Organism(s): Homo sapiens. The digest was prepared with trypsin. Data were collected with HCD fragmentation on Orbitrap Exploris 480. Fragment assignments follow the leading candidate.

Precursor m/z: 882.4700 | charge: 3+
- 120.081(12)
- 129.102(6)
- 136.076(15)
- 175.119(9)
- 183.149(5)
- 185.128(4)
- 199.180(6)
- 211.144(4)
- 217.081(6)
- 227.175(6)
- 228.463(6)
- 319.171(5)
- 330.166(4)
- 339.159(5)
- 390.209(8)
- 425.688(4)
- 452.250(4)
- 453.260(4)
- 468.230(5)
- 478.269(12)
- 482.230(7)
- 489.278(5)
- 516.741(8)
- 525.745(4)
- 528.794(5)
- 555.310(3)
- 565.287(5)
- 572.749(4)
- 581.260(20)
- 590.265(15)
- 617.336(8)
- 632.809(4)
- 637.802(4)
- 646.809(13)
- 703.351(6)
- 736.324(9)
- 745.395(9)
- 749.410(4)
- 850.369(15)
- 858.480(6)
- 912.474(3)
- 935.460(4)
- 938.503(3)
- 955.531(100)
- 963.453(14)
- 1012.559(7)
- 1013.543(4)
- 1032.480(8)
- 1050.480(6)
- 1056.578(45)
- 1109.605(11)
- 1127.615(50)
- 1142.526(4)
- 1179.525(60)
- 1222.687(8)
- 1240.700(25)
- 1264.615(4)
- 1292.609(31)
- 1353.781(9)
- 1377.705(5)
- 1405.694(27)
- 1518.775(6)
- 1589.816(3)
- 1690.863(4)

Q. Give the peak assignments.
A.
175.119,y1
319.171,y3
390.209,y4
489.278,y5
617.336,y6
745.395,y7
858.480,y8
955.531,y9
478.269,y9^2+
1056.578,y10
528.794,y10^2+
1127.615,y11
1240.700,y12
1353.781,y13
736.324,b6
850.369,b7
425.688,b7^2+
963.453,b8
482.230,b8^2+
1050.480,b9
525.745,b9^2+
1179.525,b10
590.265,b10^2+
1292.609,b11
646.809,b11^2+
1405.694,b12
703.351,b12^2+
1518.775,b13
1589.816,b14
1690.863,b15
938.503,y9-17
1109.605,y11-18
555.310,y11-18^2+
1222.687,y12-18
1032.480,b9-18
516.741,b9-18^2+
581.260,b10-18^2+
637.802,b11-18^2+
935.460,a8
1264.615,a11
1377.705,a12
183.149,internal-PL-28
185.128,internal-IA
199.180,internal-IL-28
211.144,internal-PL
217.081,internal-SE
227.175,internal-IL
330.166,internal-ISE
136.076,imm Y

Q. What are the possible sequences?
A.
#1 ARETYDNISEILIATPLQQVASGR	secure, 99%